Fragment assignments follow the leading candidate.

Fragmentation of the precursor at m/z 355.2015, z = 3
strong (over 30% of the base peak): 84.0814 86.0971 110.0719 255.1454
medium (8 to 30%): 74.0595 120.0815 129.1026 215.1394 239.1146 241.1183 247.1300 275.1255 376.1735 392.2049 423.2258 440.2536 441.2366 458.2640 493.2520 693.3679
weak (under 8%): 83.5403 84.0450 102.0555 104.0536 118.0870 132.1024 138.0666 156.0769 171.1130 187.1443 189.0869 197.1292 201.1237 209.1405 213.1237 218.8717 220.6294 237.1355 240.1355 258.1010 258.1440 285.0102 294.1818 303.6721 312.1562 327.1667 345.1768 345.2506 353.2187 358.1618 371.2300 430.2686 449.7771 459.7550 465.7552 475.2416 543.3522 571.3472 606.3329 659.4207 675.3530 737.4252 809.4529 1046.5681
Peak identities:
118.0870 y1
255.1454 y2
392.2049 y3
493.2520 y4
247.1300 y4 2+
606.3329 y5
303.6721 y5 2+
693.3679 y6
258.1440 b2
371.2300 b3
458.2640 b4
571.3472 b5
809.4529 b7
237.1355 y2-H2O
475.2416 y4-H2O
675.3530 y6-H2O
240.1355 b2-H2O
241.1183 b2-NH3
353.2187 b3-H2O
440.2536 b4-H2O
441.2366 b4-NH3
220.6294 b4-H2O 2+
430.2686 a4
543.3522 a5
187.1443 internal IT-CO
197.1292 internal IT-H2O
201.1237 internal IS
215.1394 internal IT
239.1146 internal TH
275.1255 internal HH
358.1618 internal THH-H2O
376.1735 internal THH
74.0595 imm(T)
84.0450 imm(E-H2O)
84.0814 imm(K-NH3)
86.0971 imm(L/I)
102.0555 imm(E)
110.0719 imm(H)
Proposed sequence: KEISITHHV
Certainty: 0.99
Chemical formula: C47H78N14O14; Calculated mass: 1062.5822 Da; Precursor error: +0.4 ppm; Cleavages seen: 7 of 8; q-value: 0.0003

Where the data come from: This sample is of Homo sapiens origin. Recorded for this sample: extract: MHC class I immunoprecipitated peptides. The peptides went into the measurement without being digested by a protease. Run on orbitrap.